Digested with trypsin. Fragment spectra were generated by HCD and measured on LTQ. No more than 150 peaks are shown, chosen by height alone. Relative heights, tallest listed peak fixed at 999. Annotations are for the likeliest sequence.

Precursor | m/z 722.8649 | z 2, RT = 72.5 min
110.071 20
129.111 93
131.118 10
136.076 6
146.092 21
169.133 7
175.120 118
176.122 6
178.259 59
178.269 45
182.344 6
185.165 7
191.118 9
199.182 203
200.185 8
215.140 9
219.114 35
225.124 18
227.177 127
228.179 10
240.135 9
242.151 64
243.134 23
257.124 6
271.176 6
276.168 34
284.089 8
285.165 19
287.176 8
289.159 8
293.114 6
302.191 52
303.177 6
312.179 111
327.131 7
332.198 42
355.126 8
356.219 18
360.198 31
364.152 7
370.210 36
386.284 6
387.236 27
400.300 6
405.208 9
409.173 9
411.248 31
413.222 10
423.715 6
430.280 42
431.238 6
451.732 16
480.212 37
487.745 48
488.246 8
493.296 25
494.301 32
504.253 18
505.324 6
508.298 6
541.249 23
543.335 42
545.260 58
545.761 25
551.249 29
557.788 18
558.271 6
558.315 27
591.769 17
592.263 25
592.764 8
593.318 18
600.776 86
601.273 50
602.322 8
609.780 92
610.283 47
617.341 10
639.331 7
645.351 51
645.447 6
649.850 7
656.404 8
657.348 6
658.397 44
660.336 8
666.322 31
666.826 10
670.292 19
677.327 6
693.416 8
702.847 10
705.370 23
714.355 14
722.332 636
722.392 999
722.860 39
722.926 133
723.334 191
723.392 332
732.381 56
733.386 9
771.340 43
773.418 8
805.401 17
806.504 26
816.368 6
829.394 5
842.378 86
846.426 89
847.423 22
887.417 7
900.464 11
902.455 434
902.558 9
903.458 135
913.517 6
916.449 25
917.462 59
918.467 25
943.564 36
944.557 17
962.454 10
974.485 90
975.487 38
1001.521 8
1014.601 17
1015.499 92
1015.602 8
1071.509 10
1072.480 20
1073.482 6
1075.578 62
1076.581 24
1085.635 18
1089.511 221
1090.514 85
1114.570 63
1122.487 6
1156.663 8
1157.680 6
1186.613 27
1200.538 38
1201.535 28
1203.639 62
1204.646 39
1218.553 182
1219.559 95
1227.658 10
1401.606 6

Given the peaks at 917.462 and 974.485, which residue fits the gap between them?
Subtraction gives 57.023, which matches the residue mass of glycine (G) (57.021).

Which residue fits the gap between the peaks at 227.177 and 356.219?
Here the gap is 129.042, a match for glutamate (E) with its residue mass of 129.043.

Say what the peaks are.
y1 +R at 175.120, y2 +H at 312.179, y3 +V at 411.248, y4 +F at 558.315, y5 +S at 645.351, y6 +S at 732.381, y7 +N at 846.426, y7^2 at 423.715, y8 +A at 917.462, y9 +G at 974.485, y9^2 at 487.745, y10 +N[Deamidated] at 1089.511, y10^2 at 545.260, y11 +E at 1218.553, y11^2 at 609.780, y12^2 +L at 666.322, b2 +LL at 227.177, b3 +E at 356.219, b9 at 887.417, y7-17 at 829.394, y10-18 at 1071.509, y10-17 at 1072.480, y11-18 at 1200.538, y11-18^2 at 600.776, a2 at 199.182, precursor-17^2 at 714.355, int(LE-28) at 215.140, int(LE-18) at 225.124, int(LE) at 243.134, H immonium at 110.071, y1 13C at 176.122, a2 13C at 200.185, b2 13C at 228.179, y9^2 13C at 488.246, y10^2 13C at 545.761, y11-18^2 13C at 601.273, y11^2 13C at 610.283, y12^2 13C at 666.826, y6 13C at 733.386, y7 13C at 847.423, y8 13C at 918.467, y9 13C at 975.487, y10-17 13C at 1073.482, y10 13C at 1090.514, y11-18 13C at 1201.535, y11 13C at 1219.559

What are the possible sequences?
LLEN[Deamidated]GANSSFVHR (almost certain, 99%)